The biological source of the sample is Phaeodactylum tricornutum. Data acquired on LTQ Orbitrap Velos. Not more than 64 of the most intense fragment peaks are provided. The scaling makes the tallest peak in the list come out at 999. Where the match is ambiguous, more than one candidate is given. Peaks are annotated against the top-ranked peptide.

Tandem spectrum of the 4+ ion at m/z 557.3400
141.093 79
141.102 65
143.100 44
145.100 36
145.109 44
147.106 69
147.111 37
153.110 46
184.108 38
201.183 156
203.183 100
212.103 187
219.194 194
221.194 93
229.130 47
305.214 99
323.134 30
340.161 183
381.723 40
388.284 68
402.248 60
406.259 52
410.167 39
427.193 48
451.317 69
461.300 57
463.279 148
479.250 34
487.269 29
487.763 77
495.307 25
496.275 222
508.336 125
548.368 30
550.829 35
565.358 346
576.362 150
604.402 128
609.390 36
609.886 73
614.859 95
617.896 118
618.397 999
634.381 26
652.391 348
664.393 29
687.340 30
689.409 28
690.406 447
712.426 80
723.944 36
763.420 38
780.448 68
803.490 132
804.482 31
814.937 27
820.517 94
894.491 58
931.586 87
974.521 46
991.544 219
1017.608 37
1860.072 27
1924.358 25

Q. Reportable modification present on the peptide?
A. Yes; an iTRAQ 8-plex tag on the N-terminus, an iTRAQ 8-plex tag on K6 and an iTRAQ 8-plex tag on K13.

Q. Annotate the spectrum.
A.
m/z 184.108: int. PN-28
m/z 212.103: int. PN
m/z 305.214: intact tag
m/z 340.161: int. PNQ
m/z 381.723: y5-18^2
m/z 406.259: b1
m/z 427.193: int. PNQS
m/z 451.317: y1
m/z 463.279: b2
m/z 487.269: y7-18^2
m/z 487.763: y7-17^2
m/z 496.275: y7^2
m/z 508.336: y2
m/z 548.368: a3
m/z 565.358: y3
m/z 576.362: b3
m/z 609.390: b6-18^2
m/z 609.886: b6-17^2
m/z 618.397: b6^2
m/z 634.381: y4-18
m/z 652.391: y4
m/z 690.406: b4
m/z 712.426: y8^2
m/z 723.944: b8^2
m/z 763.420: y5-17
m/z 780.448: y5
m/z 803.490: b5
m/z 804.482: b5 13C
m/z 894.491: y6
m/z 974.521: y7-17
m/z 991.544: y7

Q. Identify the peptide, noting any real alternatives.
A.
* (+304.21)-TGLNLK(+304.21)PNQSGGK(+304.21) (99%)

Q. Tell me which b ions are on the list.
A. b1, b2, b3, b4, b5, b6 and b8.

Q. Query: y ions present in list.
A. y1, y2, y3, y4, y5, y6, y7 and y8.